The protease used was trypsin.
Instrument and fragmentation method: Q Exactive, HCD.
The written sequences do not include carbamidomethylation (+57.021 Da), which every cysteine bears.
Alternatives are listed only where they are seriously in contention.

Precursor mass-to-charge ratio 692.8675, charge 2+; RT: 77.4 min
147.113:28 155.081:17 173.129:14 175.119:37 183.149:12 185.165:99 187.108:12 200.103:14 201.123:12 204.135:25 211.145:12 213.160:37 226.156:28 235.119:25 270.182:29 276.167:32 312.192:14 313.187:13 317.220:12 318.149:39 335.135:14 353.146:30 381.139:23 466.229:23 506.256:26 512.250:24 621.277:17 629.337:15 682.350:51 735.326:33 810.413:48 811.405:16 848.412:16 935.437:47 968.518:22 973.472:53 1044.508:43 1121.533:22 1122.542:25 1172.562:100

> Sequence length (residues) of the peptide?
The peptide is 13 residues long.

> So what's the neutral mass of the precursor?
1383.720 Da, calculated as (m/z − 1.00728) × 2.

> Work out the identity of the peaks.
y11 = 1172.562, a2 = 185.165, y8 = 973.472, y6 = 682.350, y7 = 810.413, y9 = 1044.508, b2 = 213.160, y1 = 175.119, b3 = 270.182, y4 = 512.250, GAA internal = 200.103

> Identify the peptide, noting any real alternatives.
- LVGAAYQGIYSSR (0.99)

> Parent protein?
AarF domain containing kinase 5 (Adck5, G3V9I7), residues 582 to 594.